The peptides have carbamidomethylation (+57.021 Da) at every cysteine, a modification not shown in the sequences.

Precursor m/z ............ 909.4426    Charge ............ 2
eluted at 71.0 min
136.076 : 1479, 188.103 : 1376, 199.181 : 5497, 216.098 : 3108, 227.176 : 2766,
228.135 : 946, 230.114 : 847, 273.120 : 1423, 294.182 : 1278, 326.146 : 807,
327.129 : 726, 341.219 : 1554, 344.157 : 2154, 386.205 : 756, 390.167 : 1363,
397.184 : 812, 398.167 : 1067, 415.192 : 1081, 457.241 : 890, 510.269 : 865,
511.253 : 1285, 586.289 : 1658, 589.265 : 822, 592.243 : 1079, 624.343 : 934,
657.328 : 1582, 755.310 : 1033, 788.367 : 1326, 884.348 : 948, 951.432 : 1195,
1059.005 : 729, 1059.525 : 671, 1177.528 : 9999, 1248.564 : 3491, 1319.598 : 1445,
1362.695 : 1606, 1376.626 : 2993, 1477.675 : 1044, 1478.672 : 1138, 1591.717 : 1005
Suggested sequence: LINTGAAPEYMAYQ[+0.9840]FK
Chance of being right: 98%
Not ruled out: nothing close
Calculated monoisotopic mass: 1816.8706 Da
Precursor error: +0.0 ppm
Matched intensity: 83%
Bonds covered: 11 of 15
Taxon: Ectocarpus siliculosus
Neutral mass: 1816.871 Da
Residues the ladder does not order: P8-E9, Y13-Q14, F15-K16
Marked peaks:
y(2): 294.182
y(4): 586.289
y(5): 657.328
y(6): 788.367
y(7): 951.432
y(9): 1177.528
y(9)++: 589.265
y(10): 1248.564
y(11): 1319.598
y(12): 1376.626
y(13): 1477.675
y(14): 1591.717
b(2): 227.176
b(3): 341.219
b(7)-NH3: 624.343
a(2): 199.181
NT-CO internal: 188.103
NT internal: 216.098
IN internal: 228.135
TGA internal: 230.114
NTG internal: 273.120
NTGA internal: 344.157
INTG internal: 386.205
PEY internal: 390.167
PEYMA internal: 592.243
PEYMAY internal: 755.310
immonium Y: 136.076
y(13) isotope: 1478.672

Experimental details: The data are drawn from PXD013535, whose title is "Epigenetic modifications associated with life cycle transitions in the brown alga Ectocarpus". The biological material was derived from Ectocarpus siliculosus. Digestion of the proteins employed trypsin. Fragment spectra were generated by HCD and measured on Q Exactive HF-X.